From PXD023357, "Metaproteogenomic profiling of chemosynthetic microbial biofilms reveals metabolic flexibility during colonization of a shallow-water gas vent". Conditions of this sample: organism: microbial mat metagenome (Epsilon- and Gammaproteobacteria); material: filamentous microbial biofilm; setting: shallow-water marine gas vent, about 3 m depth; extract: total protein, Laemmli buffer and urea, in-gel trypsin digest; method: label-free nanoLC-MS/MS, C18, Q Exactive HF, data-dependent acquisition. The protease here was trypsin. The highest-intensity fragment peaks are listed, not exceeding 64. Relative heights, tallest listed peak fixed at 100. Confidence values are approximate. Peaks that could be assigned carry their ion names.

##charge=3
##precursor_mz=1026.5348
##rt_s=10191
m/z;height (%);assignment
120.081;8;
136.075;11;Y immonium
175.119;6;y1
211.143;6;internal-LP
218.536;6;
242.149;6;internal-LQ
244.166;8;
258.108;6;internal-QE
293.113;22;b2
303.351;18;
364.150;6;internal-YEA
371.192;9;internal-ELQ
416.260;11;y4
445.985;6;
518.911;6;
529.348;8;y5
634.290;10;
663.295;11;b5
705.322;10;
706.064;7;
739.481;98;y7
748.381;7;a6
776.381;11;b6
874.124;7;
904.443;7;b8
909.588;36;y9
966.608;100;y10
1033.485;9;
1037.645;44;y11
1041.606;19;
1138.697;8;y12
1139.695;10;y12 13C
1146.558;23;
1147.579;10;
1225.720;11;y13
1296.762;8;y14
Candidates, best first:
- YELQEIAGDLPLM[+15.9949]YEASTAGGIPIIGALR (75%)
- YELQEIAGDIPLM[+15.9949]YEASTAGGIPIIGALR (25%)
These differ only by I and L, which have the same mass.